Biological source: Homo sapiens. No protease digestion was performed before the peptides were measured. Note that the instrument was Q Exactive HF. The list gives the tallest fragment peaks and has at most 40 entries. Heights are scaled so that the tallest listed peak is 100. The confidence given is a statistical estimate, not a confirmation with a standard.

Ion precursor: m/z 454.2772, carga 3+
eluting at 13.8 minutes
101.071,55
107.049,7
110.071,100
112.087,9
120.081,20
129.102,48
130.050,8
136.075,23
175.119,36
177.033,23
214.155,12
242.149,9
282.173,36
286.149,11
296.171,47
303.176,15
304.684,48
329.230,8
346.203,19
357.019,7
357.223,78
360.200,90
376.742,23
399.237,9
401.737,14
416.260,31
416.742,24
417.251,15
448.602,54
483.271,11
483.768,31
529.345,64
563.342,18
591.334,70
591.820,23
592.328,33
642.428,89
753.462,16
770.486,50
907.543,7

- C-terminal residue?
  Arginine [R].

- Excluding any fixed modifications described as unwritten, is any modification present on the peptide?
  No reportable modification.

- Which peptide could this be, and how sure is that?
  RSLPHQLLLQR
Chance of being right: 0.99

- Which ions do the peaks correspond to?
  101.071 Q immonium | 110.071 H immonium | 112.087 R-17 immonium | 175.119 y1 | 214.155 internal QL-28 | 242.149 internal QL | 286.149 y2-17 | 296.171 b5(2+) | 303.176 y2 | 329.230 a3 | 357.223 b3 | 360.200 b6(2+) | 399.237 y3-17 | 416.260 y3 | 416.742 b7(2+) | 448.602 prec-17(3+) | 529.345 y4 | 563.342 a5 | 591.334 b5 | 642.428 y5 | 753.462 y6-17 | 770.486 y6 | 907.543 y7

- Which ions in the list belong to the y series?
  y1, y2, y3, y4, y5, y6 and y7.